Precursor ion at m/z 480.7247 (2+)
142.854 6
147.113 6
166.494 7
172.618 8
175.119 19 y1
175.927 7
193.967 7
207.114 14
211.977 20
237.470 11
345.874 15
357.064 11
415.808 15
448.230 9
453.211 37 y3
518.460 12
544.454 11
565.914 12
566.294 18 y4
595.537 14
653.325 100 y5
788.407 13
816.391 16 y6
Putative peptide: SGYSLYDR
How sure: very strong
Also possible: -
Formula: C42H61N11O15; Theoretical neutral mass: 959.4349 Da; Matched intensity: 49%; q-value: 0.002; Order taken from the database: S1-G2, Y6-D7

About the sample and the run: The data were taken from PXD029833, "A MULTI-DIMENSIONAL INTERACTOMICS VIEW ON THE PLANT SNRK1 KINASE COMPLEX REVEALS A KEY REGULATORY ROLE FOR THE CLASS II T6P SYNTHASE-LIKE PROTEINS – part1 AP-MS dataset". The specimen is from Arabidopsis thaliana. Digestion protease: trypsin.